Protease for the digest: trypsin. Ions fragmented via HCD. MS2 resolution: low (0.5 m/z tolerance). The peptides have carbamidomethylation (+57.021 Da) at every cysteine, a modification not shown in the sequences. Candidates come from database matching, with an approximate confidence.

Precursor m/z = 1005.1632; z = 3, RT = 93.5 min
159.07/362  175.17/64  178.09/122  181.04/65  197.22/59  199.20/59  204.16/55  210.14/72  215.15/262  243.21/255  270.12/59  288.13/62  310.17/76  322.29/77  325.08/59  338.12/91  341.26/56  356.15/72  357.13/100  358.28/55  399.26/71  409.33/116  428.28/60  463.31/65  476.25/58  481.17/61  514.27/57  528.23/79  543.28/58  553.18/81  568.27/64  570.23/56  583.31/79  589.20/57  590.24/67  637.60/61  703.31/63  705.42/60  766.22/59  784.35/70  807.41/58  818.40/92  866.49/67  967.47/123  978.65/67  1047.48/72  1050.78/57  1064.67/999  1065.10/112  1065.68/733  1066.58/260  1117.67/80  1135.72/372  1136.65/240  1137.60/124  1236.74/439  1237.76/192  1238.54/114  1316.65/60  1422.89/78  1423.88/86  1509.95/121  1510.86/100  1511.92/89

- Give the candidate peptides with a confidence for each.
  EIIFSDITENAATVSWTAPTTQVESFR
P(correct): 0.99

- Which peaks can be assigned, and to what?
  175.17: y(1)
322.29: y(2)
409.33: y(3)
866.49: y(7)
967.47: y(8)
1064.67: y(9)
1135.72: y(10)
1236.74: y(11)
1422.89: y(12)
1509.95: y(13)
243.21: b(2)
705.42: b(6)
818.40: b(7)
1117.67: y(10)-H2O
215.15: a(2)
159.07: immonium W
1136.65: y(10) isotope
1237.76: y(11) isotope
1423.88: y(12) isotope
1510.86: y(13) isotope

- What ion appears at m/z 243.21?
  m/z 243.21 is due to b(2), that is, the first 2 residues (EI), charge 1+.

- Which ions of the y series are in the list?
  y1, y2, y3, y7, y8, y9, y10, y11, y12 and y13.

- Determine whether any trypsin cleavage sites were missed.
  Count: 0.